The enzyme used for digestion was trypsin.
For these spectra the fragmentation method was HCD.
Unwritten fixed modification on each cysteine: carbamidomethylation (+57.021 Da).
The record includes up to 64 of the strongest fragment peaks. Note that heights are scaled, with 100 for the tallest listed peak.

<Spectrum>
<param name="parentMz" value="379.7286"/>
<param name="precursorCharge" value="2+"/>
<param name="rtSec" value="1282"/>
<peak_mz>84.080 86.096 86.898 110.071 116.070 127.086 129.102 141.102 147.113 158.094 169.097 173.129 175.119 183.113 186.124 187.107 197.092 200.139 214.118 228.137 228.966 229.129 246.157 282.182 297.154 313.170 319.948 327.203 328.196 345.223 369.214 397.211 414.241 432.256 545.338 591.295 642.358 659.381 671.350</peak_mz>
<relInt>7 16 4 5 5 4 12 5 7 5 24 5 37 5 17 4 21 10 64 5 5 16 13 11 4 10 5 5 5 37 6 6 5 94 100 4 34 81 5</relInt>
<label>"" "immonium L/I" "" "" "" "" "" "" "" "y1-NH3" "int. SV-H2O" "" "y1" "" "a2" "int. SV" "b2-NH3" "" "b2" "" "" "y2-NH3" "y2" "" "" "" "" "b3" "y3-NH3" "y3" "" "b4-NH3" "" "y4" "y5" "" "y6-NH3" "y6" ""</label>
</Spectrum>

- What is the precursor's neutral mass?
  Applying (m/z − 1.00728) × 2 yields 757.443 Da.

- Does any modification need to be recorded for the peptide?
  None.

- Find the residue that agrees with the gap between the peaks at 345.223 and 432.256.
  The separation is 87.033, consistent with serine (S) at residue mass 87.032.

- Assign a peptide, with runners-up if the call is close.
  VNLSVAR
Confidence in the match: confident, 99%
Could also be: none

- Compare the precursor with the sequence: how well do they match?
  A theoretical m/z of 379.7296 puts the error at -2.6 ppm.

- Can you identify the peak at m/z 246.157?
  m/z: 246.157 | Ion: y2 | Description: the last 2 residues (AR), charge 1+